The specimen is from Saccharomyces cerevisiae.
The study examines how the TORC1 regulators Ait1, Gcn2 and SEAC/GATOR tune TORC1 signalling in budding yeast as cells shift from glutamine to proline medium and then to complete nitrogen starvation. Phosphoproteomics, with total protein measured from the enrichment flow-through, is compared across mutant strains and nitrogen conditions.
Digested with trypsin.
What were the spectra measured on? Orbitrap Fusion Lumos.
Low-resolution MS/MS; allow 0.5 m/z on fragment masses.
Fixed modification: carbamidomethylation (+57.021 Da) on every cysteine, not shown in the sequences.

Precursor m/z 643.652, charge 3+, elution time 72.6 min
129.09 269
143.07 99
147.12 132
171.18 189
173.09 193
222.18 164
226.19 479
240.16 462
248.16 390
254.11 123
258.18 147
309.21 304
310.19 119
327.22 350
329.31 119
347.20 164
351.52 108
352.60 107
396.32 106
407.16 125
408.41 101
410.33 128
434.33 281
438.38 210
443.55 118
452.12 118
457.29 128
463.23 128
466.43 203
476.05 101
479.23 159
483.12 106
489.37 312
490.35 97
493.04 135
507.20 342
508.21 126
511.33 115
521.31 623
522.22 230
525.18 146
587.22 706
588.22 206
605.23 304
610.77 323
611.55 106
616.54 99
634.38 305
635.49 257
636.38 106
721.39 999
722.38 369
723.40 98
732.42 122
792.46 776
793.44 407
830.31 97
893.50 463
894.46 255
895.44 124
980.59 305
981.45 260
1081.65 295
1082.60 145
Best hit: EKS[Phospho]PTPQTSTASLSSVTK 0.70 / EKSPT[Phospho]PQTSTASLSSVTK 0.30
Localization is not certain.
Marked peaks under the best match: y1-H2O at 129.09 | y1 at 147.12 | b2-H2O at 240.16 | y2 at 248.16 | b2 at 258.18 | b3-H3PO4 at 327.22 | y3 at 347.20 | b3-H2O at 407.16 | y4 at 434.33 | y9-H2O++ at 438.38 | y5 at 521.31 | precursor-H3PO4+++ at 610.77 | y6 at 634.38 | y7 at 721.39 | y7 13C at 722.38 | y8 at 792.46 | y8 13C at 793.44 | b7-H2O at 830.31 | y9 at 893.50 | y9 13C at 894.46 | y10 at 980.59 | y11 at 1081.65 | y11 13C at 1082.60